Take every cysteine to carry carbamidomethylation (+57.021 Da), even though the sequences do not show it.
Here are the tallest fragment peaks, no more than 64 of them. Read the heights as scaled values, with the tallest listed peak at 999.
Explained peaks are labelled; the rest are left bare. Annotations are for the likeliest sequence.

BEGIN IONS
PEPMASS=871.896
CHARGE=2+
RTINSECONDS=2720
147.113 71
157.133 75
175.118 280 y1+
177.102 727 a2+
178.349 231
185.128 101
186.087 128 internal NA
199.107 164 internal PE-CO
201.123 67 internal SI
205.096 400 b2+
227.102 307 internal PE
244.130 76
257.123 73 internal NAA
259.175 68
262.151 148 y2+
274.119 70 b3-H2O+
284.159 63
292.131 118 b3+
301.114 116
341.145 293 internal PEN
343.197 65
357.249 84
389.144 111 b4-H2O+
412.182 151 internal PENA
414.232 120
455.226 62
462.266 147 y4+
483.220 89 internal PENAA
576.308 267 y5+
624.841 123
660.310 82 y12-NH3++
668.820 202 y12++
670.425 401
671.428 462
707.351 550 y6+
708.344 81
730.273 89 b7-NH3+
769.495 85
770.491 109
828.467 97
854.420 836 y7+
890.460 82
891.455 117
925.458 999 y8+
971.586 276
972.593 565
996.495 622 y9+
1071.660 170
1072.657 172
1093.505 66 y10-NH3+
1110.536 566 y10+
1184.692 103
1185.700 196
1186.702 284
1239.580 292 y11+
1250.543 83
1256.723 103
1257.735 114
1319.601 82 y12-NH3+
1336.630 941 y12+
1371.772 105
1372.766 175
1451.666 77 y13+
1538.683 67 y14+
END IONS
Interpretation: GFSDPENAAFMNSISR 99%
Mods: none
Elemental formula: C74H111N21O26S
Theoretical neutral mass: 1741.7730 Da
Explained intensity: 64%
Bonds covered: 13 of 15
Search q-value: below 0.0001
Neutral mass: 1741.777 Da
Order not shown by the fragments: G1-F2, S13-I14

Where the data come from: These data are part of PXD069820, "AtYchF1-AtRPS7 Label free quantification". The sample material stems from Arabidopsis thaliana. Conditions of this sample: material: whole seedlings; time: 11 days old. Enzyme used for proteolysis: trypsin. Precursors were fragmented using HCD; instrument: Orbitrap Fusion Lumos.